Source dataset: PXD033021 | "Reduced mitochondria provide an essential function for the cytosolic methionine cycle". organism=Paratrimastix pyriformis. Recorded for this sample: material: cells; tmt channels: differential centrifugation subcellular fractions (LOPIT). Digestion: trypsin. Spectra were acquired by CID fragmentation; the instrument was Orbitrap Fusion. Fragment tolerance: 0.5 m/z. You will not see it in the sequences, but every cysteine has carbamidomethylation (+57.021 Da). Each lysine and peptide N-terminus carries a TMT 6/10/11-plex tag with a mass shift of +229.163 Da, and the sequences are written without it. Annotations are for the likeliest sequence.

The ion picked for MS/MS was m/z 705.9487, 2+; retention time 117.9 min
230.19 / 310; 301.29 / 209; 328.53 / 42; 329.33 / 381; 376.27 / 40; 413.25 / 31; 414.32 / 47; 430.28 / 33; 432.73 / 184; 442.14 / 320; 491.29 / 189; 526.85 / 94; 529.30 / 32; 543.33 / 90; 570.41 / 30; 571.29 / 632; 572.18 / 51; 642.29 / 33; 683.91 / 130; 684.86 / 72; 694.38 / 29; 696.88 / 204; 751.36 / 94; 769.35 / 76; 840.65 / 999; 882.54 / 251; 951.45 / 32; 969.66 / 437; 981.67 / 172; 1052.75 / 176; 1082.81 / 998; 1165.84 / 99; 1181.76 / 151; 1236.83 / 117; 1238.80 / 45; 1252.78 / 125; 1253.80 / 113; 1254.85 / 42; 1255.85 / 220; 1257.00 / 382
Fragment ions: 430.28 y4 | 529.30 y5 +V | 840.65 y8 +PTL | 969.66 y9 +E | 1082.81 y10 +I | 329.33 b1 +V | 571.29 b3 +IE | 882.54 b6 +PTL | 981.67 b7 +V | 1052.75 b8 +A | 1165.84 b9 +L | 1236.83 b10 +A | 413.25 y4-NH3 | 301.29 a1 | 414.32 a2 | 543.33 a3 | 696.88 p-H2O^2+ | 572.18 b3 13C
Sequences that fit:
  VIEPTLVALAR - 0.99
Error: +1.4 ppm | Bonds covered: 8 of 10 | Protein: Ubiquitin-60S ribosomal protein L40 (PAPYR_2168, A0ABQ8UVH7) | Protein positions: 77-87